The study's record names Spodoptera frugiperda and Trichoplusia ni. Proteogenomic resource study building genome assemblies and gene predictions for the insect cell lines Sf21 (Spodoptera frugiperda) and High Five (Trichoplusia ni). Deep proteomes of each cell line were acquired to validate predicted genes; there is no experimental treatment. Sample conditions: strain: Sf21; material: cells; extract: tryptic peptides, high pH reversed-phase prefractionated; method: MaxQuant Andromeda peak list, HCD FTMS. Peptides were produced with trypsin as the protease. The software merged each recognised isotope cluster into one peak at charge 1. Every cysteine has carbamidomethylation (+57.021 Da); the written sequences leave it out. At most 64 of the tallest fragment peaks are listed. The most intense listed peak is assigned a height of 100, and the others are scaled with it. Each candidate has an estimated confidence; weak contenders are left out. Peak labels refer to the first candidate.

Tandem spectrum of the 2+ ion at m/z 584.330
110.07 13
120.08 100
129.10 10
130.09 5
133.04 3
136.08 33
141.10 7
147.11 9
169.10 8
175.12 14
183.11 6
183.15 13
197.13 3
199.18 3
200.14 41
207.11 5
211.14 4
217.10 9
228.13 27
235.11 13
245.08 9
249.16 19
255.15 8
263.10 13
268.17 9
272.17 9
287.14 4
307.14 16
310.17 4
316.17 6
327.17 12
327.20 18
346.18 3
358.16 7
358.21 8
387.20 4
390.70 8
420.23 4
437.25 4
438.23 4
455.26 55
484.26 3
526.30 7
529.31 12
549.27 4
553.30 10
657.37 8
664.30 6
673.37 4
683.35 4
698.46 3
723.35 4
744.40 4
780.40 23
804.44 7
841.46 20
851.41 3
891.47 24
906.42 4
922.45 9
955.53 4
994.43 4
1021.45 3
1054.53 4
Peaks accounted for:
120.08  immonium F
129.10  y1-H2O+
130.09  y1-NH3+
141.10  int. PA-CO
147.11  y1+
169.10  int. PA
197.13  int. VP
200.14  a2+
228.13  b2+
268.17  int. VPA
310.17  b3-NH3+
316.17  int. PAF
327.20  b3+
358.21  y3+
387.20  int. PAFA
437.25  y4-H2O+
438.23  y4-NH3+
455.26  y4+
484.26  int. PAFAP
526.30  y5+
673.37  y6+
744.40  y7+
841.46  y8+
Assignment: NLVPAFAPPNK - 0.99
Modified residues: none
Chemical formula: C55H86N14O14
Explained intensity: 50%
Bond coverage: 8 of 10
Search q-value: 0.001